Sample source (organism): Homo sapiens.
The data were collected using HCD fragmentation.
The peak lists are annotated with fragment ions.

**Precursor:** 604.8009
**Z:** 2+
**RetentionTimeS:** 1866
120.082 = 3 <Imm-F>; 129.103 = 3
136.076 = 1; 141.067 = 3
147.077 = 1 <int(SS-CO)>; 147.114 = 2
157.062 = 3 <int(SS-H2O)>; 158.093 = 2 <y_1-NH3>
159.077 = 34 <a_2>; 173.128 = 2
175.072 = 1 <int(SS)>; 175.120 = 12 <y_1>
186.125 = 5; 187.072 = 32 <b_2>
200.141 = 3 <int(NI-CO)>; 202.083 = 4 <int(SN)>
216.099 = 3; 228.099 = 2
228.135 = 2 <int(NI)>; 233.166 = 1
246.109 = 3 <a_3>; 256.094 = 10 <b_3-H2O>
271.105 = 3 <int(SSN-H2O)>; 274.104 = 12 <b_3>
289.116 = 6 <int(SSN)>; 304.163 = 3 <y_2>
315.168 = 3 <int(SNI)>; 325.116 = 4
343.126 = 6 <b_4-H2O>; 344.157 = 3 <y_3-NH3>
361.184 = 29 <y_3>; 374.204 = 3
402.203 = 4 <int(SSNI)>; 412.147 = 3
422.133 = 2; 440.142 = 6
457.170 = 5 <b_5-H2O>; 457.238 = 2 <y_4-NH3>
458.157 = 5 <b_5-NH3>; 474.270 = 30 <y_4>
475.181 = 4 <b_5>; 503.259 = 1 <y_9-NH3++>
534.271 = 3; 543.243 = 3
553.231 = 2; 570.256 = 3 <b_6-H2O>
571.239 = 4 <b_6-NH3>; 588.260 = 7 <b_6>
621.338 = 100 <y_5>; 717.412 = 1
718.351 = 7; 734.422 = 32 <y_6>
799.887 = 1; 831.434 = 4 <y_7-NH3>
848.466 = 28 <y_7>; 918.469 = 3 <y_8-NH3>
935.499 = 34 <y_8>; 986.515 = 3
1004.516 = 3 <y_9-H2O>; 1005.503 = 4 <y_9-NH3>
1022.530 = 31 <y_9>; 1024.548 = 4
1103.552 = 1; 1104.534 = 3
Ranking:
1) DASSNIFLGER | confident, 99%
Mods: none
Precursor error: +3.3 ppm
Intensity explained: 87%
Protein's organism: Homo sapiens
Precursor neutral mass: 1207.587 Da
Order not fixed by the main ion series: D1-A2